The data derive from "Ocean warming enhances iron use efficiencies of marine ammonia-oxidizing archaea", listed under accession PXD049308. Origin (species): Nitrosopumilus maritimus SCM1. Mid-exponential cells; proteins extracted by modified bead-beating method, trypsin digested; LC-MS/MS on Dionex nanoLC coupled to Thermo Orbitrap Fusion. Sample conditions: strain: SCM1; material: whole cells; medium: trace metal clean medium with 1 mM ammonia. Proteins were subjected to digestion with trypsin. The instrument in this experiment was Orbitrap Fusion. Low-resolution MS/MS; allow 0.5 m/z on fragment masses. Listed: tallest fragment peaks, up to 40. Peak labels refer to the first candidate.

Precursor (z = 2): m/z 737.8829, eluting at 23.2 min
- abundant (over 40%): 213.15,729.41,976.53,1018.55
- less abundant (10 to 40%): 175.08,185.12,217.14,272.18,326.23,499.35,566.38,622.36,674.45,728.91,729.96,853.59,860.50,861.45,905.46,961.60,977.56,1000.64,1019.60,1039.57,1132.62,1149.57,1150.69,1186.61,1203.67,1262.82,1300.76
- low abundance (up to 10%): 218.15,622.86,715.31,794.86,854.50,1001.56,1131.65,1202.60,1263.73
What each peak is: y1 = 175.08; y2-NH3 = 272.18; b5 = 499.35; y4 = 622.36; p-H2O^2+ = 728.91; b8 = 853.59; b8 M+1 = 854.50; y7 = 976.53; y7 M+1 = 977.56; b9 = 1039.57; y8 = 1132.62; b10 = 1186.61; y9-NH3 = 1202.60; b11 = 1300.76
Ranked matches:
  AAISRPQEWFNR | secure, 99%
PTMs: none
Monoisotopic mass: 1473.7477 Da
Mass error: +2.4 ppm
Matched intensity: 35%
Bond coverage: 6 of 11
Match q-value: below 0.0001